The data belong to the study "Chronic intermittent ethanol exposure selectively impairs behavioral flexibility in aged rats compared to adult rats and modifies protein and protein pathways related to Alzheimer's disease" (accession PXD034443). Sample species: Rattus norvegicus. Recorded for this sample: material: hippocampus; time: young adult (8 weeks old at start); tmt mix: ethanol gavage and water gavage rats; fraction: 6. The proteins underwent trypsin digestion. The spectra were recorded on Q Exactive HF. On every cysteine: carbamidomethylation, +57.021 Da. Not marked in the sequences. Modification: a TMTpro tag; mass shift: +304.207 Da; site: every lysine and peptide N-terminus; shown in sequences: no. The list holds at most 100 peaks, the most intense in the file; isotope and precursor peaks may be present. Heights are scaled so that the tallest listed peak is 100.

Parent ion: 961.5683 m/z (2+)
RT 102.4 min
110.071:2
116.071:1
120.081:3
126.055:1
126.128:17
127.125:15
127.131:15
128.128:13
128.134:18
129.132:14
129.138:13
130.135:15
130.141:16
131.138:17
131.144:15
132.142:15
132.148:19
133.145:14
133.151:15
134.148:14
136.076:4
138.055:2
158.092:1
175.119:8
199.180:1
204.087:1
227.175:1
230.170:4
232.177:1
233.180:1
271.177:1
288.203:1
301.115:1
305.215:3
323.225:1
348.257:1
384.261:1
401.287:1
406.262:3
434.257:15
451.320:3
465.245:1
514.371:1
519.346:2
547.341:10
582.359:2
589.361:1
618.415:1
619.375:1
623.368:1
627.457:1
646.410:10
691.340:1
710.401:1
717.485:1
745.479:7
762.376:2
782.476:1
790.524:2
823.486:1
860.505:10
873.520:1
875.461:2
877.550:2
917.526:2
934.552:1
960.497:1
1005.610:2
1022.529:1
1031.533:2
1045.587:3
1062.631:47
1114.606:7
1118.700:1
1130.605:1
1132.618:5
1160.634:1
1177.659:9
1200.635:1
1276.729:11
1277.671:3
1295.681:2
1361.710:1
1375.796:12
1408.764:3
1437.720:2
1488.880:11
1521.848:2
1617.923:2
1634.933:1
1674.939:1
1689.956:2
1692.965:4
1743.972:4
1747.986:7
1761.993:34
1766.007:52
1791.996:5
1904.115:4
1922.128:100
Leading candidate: EIVVDGQSYLLLIR [0.99]
Molecular formula: C82[13C]7H149N19[15N]2O25
Calculated monoisotopic mass: 1921.1209 Da
Backbone bonds with an ion: 13 of 13
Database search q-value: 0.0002
Neutral mass: 1921.122 Da
Marked peaks: 175.12 y1, 288.20 y2, 401.29 y3, 514.37 y4, 627.46 y5, 790.52 y6, 877.55 y7, 1005.61 y8, 1062.63 y9, 1177.66 y10, 1276.73 y11, 1375.80 y12, 1488.88 y13, 434.26 b1, 547.34 b2, 646.41 b3, 745.48 b4, 860.51 b5, 917.53 b6, 1045.59 b7, 1132.62 b8, 1295.68 b9, 1408.76 b10, 1521.85 b11, 1634.93 b12, 158.09 y1-NH3, 271.18 y2-NH3, 384.26 y3-NH3, 1160.63 y10-NH3, 1114.61 b8-H2O, 1277.67 b9-H2O, 406.26 a1, 519.35 a2, 618.42 a3, 717.49 a4, 1922.13 p, 199.18 LL-CO internal, 227.18 LL internal, 301.12 DGQ internal, 136.08 imm(Y), 305.22 whole tag, 126.13 reporter ion, 127.13 reporter ion, 127.13 reporter ion, 128.13 reporter ion, 128.13 reporter ion, 129.13 reporter ion, 129.14 reporter ion, 130.14 reporter ion, 130.14 reporter ion, 131.14 reporter ion, 131.14 reporter ion, 132.14 reporter ion, 132.15 reporter ion, 133.15 reporter ion, 133.15 reporter ion, 134.15 reporter ion